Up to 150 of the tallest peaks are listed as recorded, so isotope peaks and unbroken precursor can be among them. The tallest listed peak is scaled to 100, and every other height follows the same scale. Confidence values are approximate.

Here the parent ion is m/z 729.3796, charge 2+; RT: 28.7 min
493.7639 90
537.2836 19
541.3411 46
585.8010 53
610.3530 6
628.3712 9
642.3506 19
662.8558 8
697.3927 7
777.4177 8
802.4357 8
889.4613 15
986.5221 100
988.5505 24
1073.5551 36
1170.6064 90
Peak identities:
541.3411 → y(5)
628.3712 → y(6)
802.4357 → y(8)
889.4613 → y(9)
986.5221 → y(10)
493.7639 → y(10)++
1073.5551 → y(11)
537.2836 → y(11)++
1170.6064 → y(12)
642.3506 → y(13)++
697.3927 → y(7)-H2O
Candidates:
#1 SSLPSPSSSSPPLSK, 99%
Mods: none
Mass error: +2.5 ppm
Intensity explained: 82%
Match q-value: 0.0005
Neutral mass: 1456.745 Da
Cleavage: one end was not made by the enzyme
Order not shown by the fragments: P11-K15

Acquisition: The sample material stems from Arabidopsis thaliana. Experimental condition: strain: Col-0; time: 2.5 weeks growth; medium: soil, 16 hour photoperiod. Cleavage enzyme: trypsin. MS instrument: Q Exactive.